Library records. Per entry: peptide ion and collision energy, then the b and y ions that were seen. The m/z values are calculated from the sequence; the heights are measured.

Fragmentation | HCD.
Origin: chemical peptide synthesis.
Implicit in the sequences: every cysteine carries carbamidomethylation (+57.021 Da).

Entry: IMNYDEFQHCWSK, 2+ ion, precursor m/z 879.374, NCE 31
147.113 560 "y_1"
234.145 1000 "y_2"
245.132 771 "b_2"
359.175 842 "b_3"
420.224 414 "y_3"
423.190 76 "y_6(2+)"
522.238 88 "b_4"
561.245 191 "y_8(2+)"
580.255 836 "y_4"
700.290 381 "y_10(2+)"
717.314 977 "y_5"
757.312 887 "y_11(2+)"
762.805 38 "b_11(2+)"
822.832 532 "y_12(2+)"
845.372 234 "y_6"
992.441 613 "y_7"
1121.483 457 "y_8"
1178.494 218 "b_9"
1236.510 923 "y_9"
1399.574 442 "y_10"
1513.616 57 "y_11"
1644.657 29 "y_12"

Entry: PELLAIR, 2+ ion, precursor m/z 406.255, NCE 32
175.119 235 "y_1"
227.103 801 "b_2"
236.666 4 "y_4(2+)"
288.203 57 "y_2"
293.208 7 "y_5(2+)"
340.187 204 "b_3"
359.240 235 "y_3"
453.271 22 "b_4"
472.324 496 "y_4"
524.308 7 "b_5"
585.408 1000 "y_5"
714.451 808 "y_6"

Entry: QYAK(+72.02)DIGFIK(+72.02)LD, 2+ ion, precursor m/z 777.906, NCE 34
134.045 58 "y_1"
247.129 947 "y_2"
292.129 332 "b_2"
363.166 564 "b_3"
447.245 589 "y_3"
563.282 292 "b_4"
678.309 417 "b_5"
791.393 477 "b_6"
848.415 589 "b_7"
995.483 1000 "b_8"
1108.567 593 "b_9"

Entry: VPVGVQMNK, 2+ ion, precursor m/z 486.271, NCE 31
147.113 330 "y_1"
197.128 485 "b_2"
261.156 89 "y_2"
296.197 50 "b_3"
310.165 12 "y_5(2+)"
353.218 81 "b_4"
388.210 47 "y_7(2+)"
392.196 98 "y_3"
436.737 1000 "y_8(2+)"
452.287 33 "b_5"
520.255 103 "y_4"
580.345 18 "b_6"
619.323 66 "y_5"
676.345 607 "y_6"
711.386 14 "b_7"
775.413 468 "y_7"
825.429 10 "b_8"
872.466 211 "y_8"

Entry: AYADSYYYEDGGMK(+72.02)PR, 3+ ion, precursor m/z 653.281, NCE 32
175.119 861 "y_1"
235.108 520 "b_2"
236.648 35 "y_3(2+)"
272.172 1000 "y_2"
302.168 154 "y_4(2+)"
306.145 72 "b_3"
421.172 119 "b_4"
472.288 328 "y_3"
603.328 280 "y_4"
644.287 23 "y_10(2+)"
660.350 78 "y_5"
671.267 49 "b_6"
717.371 534 "y_6"
832.398 392 "y_7"
834.330 5 "b_7"
862.367 7 "y_14(2+)"
961.441 364 "y_8"
1124.504 147 "y_9"
1241.463 16 "b_10"
1287.567 13 "y_10"

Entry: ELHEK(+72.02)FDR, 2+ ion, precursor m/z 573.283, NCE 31
175.119 308 "y_1"
243.134 29 "b_2"
290.146 47 "y_2"
319.169 6 "y_4(2+)"
380.193 161 "b_3"
437.214 114 "y_3"
452.220 1000 "y_6(2+)"
508.762 108 "y_7(2+)"
637.330 239 "y_4"
709.352 22 "b_5"
766.373 448 "y_5"
856.420 5 "b_6"
903.432 209 "y_6"
971.447 7 "b_7"
1016.516 2 "y_7"

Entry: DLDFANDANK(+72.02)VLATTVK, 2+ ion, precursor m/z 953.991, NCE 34
147.113 590 "y_1"
229.118 824 "b_2"
246.181 188 "y_2"
344.145 1000 "b_3"
347.229 288 "y_3"
448.277 415 "y_4"
491.214 110 "b_4"
519.314 567 "y_5"
562.251 112 "b_5"
632.398 448 "y_6"
731.466 324 "y_7"
931.582 225 "y_8"
1045.625 284 "y_9"
1116.662 271 "y_10"
1231.689 167 "y_11"
1345.732 491 "y_12"
1416.769 356 "y_13"

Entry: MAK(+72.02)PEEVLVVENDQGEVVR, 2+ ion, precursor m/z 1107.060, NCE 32
175.119 217 "y_1"
203.085 38 "b_2"
274.187 29 "y_2"
373.256 66 "y_3"
403.201 1000 "b_3"
500.254 17 "b_4"
502.298 11 "y_4"
535.284 13 "b_9(2+)"
559.320 36 "y_5"
622.318 7 "y_11(2+)"
629.296 45 "b_5"
649.339 42 "b_11(2+)"
687.378 109 "y_6"
728.394 11 "y_13(2+)"
758.339 37 "b_6"
802.405 74 "y_7"
857.407 91 "b_7"
905.963 80 "y_16(2+)"
916.448 220 "y_8"
970.491 67 "b_8"
1006.021 107 "y_17(2+)"
1020.004 8 "b_18(2+)"
1045.491 415 "y_9"
1069.560 80 "b_9"
1144.559 593 "y_10"
1168.628 28 "b_10"
1243.628 396 "y_11"
1356.712 331 "y_12"
1455.780 126 "y_13"
1584.823 37 "y_14"
1713.865 24 "y_15"
1810.918 396 "y_16"

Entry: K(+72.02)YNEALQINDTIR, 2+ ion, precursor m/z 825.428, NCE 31
175.119 1000 "y_1"
288.203 55 "y_2"
364.187 173 "b_2"
366.206 36 "y_6(2+)"
389.251 48 "y_3"
396.200 21 "b_6(2+)"
478.230 149 "b_3"
504.278 120 "y_4"
618.321 105 "y_5"
631.307 20 "b_10(2+)"
731.405 57 "y_6"
738.372 73 "b_12(2+)"
791.393 61 "b_6"
859.463 120 "y_7"
972.547 223 "y_8"
1032.536 73 "b_8"
1043.584 143 "y_9"
1172.627 118 "y_10"
1286.670 213 "y_11"
1449.733 28 "y_12"

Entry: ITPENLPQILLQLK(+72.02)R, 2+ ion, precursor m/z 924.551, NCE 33
175.119 34 "y_1"
215.139 27 "b_2"
375.235 29 "y_2"
441.234 3 "b_4"
488.319 37 "y_3"
555.277 35 "b_5"
590.874 38 "y_9(2+)"
616.378 53 "y_4"
647.416 4 "y_10(2+)"
668.361 25 "b_6"
729.462 76 "y_5"
817.485 27 "y_13(2+)"
842.546 119 "y_6"
868.009 4 "y_14(2+)"
893.473 4 "b_8"
955.630 61 "y_7"
1083.688 40 "y_8"
1180.741 1000 "y_9"
1293.825 66 "y_10"
1407.868 78 "y_11"
1536.911 23 "y_12"
1633.964 52 "y_13"